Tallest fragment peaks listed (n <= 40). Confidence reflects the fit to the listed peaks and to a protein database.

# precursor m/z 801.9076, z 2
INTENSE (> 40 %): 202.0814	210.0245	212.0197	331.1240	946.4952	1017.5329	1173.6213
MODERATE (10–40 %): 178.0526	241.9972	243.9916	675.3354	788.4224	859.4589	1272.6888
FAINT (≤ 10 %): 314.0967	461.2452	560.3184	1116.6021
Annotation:
202.0814	b2
314.0967	b3-NH3
331.1240	b3
461.2452	y4
560.3184	y5
675.3354	y6
788.4224	y7
859.4589	y8
946.4952	y9
1017.5329	y10
1116.6021	y11
1173.6213	y12
1272.6888	y13
Peptide call: SNEVGVASALDVSQAR (firm)
Monoisotopic mass: 1601.8009 Da; Precursor mass error: -0.2 ppm; Matched intensity: 66%; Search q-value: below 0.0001; Species: Pseudomonas putida; Stretches of unproven order: S1-N2, S13-R16

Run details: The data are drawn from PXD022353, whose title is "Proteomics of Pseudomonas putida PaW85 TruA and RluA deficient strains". Sample source (organism): Pseudomonas putida KT2440. Sample conditions: strain: PaW85 (KT2440 isogenic); material: whole cells; genotype: wild type; medium: M9 glucose + casamino acids; time: mid-log phase. The digesting enzyme was trypsin. The mass spectrometer used for acquisition was LTQ Orbitrap XL.